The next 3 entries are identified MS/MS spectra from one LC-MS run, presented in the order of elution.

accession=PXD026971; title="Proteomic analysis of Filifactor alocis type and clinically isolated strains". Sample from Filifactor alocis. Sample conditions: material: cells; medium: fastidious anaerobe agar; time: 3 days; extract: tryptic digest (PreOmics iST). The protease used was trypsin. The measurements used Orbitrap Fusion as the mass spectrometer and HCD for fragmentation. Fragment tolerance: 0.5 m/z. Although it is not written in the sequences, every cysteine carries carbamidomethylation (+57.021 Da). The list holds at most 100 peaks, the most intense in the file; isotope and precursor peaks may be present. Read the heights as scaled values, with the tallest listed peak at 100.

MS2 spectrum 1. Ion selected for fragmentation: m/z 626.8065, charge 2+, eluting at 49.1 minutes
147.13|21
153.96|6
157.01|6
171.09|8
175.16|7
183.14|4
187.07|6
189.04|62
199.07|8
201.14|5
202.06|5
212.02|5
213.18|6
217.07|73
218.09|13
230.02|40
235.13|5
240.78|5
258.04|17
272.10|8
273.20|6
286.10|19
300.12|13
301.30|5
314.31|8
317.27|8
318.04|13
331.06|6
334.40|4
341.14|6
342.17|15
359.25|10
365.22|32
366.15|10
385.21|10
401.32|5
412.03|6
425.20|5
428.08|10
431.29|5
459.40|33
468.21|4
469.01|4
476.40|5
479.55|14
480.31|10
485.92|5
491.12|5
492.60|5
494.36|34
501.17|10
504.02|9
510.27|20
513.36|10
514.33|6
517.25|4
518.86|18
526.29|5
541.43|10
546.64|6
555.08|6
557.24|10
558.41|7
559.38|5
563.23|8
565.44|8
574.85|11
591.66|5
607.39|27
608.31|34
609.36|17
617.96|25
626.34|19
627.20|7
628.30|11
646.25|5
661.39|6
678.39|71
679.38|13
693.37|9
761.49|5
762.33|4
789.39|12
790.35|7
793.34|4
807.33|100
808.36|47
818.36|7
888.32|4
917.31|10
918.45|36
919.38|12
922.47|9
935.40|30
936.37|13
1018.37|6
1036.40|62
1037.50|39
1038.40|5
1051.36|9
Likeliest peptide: SETQEAIEFAK
Confidence: 0.99
Annotation: 147.13 y1, 189.04 a2, 199.07 b2-18, 201.14 y2-17, 217.07 b2, 300.12 b3-18, 318.04 b3, 365.22 y3, 366.15 y3 M+1, 468.21 y8^2+, 494.36 y4, 518.86 y9^2+, 557.24 b5-18, 607.39 y5, 617.96 precursor-18^2+, 646.25 b6, 661.39 y6-17, 678.39 y6, 679.38 y6 M+1, 789.39 y7-18, 807.33 y7, 808.36 y7 M+1, 888.32 b8, 918.45 y8-17, 919.38 y8-17 M+1, 935.40 y8, 936.37 y8 M+1, 1036.40 y9, 1037.50 y9 M+1

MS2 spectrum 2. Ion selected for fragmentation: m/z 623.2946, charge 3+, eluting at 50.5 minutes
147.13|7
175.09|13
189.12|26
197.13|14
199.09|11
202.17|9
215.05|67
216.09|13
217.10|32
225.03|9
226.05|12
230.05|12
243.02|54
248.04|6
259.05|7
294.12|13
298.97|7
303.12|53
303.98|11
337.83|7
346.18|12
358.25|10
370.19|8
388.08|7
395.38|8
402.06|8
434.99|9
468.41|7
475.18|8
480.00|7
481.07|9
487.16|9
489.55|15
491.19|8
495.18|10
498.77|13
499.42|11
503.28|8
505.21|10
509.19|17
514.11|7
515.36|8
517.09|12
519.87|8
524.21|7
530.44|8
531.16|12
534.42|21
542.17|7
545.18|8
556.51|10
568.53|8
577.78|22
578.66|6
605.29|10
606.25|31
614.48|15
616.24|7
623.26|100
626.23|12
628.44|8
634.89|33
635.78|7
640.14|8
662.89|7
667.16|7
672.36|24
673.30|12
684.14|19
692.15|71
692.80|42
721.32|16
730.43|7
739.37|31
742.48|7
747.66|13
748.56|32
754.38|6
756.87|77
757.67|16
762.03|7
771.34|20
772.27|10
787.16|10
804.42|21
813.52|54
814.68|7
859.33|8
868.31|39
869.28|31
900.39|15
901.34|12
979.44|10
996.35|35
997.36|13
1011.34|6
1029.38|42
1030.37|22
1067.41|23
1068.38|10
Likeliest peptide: ELLEDNSAQFDTSDKR
Confidence: 0.99
Annotation: 175.09 y1, 215.05 a2, 225.03 b2-18, 243.02 b2, 303.12 y2, 487.16 y4-18, 498.77 y8^2+, 505.21 y4, 534.42 y9^2+, 577.78 y10^2+, 606.25 y5, 634.89 y11^2+, 692.15 y12^2+, 721.32 y6, 756.87 y13^2+, 813.52 y14^2+, 868.31 y7, 996.35 y8, 997.36 y8 M+1, 1067.41 y9, 1068.38 y9 M+1

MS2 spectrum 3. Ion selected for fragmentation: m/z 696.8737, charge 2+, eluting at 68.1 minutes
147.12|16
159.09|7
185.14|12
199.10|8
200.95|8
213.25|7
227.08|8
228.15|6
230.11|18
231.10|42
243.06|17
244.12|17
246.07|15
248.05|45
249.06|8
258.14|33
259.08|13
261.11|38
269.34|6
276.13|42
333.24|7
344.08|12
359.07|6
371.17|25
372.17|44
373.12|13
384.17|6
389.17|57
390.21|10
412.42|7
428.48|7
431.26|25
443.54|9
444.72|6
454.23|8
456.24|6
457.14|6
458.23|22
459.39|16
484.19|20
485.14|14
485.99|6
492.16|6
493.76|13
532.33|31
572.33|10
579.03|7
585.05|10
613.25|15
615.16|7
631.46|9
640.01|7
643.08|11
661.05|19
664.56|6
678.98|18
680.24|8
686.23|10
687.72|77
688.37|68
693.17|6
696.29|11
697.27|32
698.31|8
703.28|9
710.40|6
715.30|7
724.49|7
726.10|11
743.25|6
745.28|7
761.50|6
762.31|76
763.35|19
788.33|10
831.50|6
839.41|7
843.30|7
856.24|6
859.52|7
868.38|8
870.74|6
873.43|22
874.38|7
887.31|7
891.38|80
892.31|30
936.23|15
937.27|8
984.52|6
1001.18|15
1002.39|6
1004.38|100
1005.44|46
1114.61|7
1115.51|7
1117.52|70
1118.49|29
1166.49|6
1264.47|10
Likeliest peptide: QFLLETETGLNK
Confidence: 0.99
Annotation: 147.12 y1, 243.06 y2-18, 248.05 a2, 258.14 b2-18, 261.11 y2, 276.13 b2, 371.17 b3-18, 372.17 b3-17, 373.12 b3-17 M+1, 389.17 b3, 390.21 b3 M+1, 431.26 y4, 484.19 b4-18, 493.76 y9-18^2+, 532.33 y5, 613.25 b5-18, 687.72 precursor-18^2+, 715.30 b6-17, 745.28 y7-17, 762.31 y7, 763.35 y7 M+1, 843.30 b7-18, 873.43 y8-18, 891.38 y8, 892.31 y8 M+1, 1004.38 y9, 1005.44 y9 M+1, 1114.61 b10-18, 1117.52 y10, 1118.49 y10 M+1